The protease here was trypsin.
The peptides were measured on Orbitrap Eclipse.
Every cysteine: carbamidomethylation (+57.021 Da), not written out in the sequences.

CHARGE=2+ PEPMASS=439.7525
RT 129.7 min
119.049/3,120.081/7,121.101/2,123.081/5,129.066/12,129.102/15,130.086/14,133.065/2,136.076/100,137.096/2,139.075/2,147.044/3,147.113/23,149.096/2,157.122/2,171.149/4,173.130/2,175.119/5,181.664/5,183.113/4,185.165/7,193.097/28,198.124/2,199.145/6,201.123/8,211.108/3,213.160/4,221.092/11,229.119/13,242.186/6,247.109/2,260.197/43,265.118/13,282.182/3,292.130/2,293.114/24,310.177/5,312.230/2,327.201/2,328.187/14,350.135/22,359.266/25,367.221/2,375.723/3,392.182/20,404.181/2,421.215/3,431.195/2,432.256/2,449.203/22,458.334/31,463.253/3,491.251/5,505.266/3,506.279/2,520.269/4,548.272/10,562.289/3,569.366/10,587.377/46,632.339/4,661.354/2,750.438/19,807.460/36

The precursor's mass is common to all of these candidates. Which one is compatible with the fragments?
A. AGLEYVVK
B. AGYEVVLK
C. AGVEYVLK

Select B (AGYEVVLK). The number of matched b and y ions is 5 for A, 10 for B and 7 for C.

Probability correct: 0.99
Fragment ions:
  129.066 b2
  129.102 y1-H2O
  130.086 y1-NH3
  136.076 immonium Y
  147.113 y1
  171.149 int(VV-CO)
  185.165 int(VL-CO)
  193.097 int(GY-CO)
  199.145 int(VV)
  201.123 int(EV-CO)
  211.108 int(EV-H2O)
  213.160 int(VL)
  221.092 int(GY)
  229.119 int(EV)
  242.186 y2-H2O
  260.197 y2
  265.118 int(YE-CO)
  292.130 b3
  293.114 int(YE)
  310.177 int(EVV-H2O)
  312.230 int(VVL)
  328.187 int(EVV)
  350.135 int(GYE)
  359.266 y3
  375.723 y6 2+
  392.182 int(YEV)
  449.203 int(GYEV)
  458.334 y4
  491.251 int(YEVV)
  569.366 y5-H2O
  587.377 y5
  750.438 y6
  807.460 y7